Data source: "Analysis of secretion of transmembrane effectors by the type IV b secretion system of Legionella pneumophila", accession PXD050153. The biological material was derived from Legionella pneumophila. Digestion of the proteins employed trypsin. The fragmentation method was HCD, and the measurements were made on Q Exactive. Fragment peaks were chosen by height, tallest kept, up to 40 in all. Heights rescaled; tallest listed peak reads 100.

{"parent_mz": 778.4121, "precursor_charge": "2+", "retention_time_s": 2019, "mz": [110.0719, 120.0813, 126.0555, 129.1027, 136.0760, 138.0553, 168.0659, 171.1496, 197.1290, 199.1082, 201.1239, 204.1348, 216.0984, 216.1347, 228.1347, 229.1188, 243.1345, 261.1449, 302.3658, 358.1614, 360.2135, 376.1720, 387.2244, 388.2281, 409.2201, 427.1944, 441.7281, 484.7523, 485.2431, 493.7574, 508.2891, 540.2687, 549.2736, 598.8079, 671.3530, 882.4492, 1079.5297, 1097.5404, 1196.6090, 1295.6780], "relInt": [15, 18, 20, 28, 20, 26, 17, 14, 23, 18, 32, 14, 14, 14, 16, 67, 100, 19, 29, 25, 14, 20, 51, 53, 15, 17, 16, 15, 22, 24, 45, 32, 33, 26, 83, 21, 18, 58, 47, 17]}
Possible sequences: {"ASIHVYPNSQVVEL": 0.99}
Modifications: none
Mass error: +3.5 ppm
Matched intensity: 65%
Bond coverage: 8 of 13
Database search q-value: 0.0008
Termini: one end was not made by the enzyme
Order not shown by the fragments: A1-H4, P7-N8, E13-L14
Explained peaks:
ion	m/z
imm. H	110.0719
imm. Y	136.0760
internal SI	201.1239
internal SQ	216.0984
internal QV	228.1347
internal VE	229.1188
y2-H2O	243.1345
y2	261.1449
y3	360.2135
b4	409.2201
internal PNSQ	427.1944
b8^2	441.7281
b9^2	485.2431
b5	508.2891
b10-H2O^2	540.2687
b10^2	549.2736
b11^2	598.8079
b6	671.3530
b8	882.4492
b10-H2O	1079.5297
b10	1097.5404
b11	1196.6090
b12	1295.6780